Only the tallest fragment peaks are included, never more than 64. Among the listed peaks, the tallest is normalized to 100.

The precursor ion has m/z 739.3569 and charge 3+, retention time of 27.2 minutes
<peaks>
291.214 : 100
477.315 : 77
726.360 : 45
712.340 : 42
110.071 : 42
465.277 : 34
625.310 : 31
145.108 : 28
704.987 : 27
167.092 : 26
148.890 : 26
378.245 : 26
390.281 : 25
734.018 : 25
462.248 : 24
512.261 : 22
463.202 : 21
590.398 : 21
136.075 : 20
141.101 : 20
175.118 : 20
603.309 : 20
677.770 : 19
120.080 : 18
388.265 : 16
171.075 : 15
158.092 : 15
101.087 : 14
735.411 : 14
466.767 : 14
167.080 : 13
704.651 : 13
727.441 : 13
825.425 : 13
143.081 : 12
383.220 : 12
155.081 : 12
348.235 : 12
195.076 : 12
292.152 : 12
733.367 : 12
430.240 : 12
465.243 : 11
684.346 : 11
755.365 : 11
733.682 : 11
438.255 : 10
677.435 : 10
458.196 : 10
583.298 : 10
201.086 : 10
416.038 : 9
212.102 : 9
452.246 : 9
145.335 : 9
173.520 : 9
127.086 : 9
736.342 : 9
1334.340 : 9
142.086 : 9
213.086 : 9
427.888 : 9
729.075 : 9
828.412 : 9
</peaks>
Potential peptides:
1. (itraq4)-THEAEIVEGENHTYC(pam)IR (more likely than not)
Measured neutral mass: 2215.049 Da
Peak annotations: immonium H = 110.071, immonium Y = 136.075, y1-NH3 = 158.092, y1 = 175.118, b4²⁺ = 292.152, b2 = 383.220, y3 = 462.248, b3 = 512.261, b4 = 583.298, y4 = 625.310, a5 = 684.346, b5 = 712.340, y5 = 726.360, p-NH3³⁺ = 733.682, p-NH3³⁺ M+1 = 734.018, b6 = 825.425

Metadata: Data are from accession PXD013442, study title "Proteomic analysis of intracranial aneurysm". Sample origin: Homo sapiens. Experimental condition: material: brain vessel tissue; groups in itraq mix: control and three intracranial aneurysm subgroups (pooled). Digested with trypsin. Spectra were acquired by HCD fragmentation; the instrument was LTQ Orbitrap.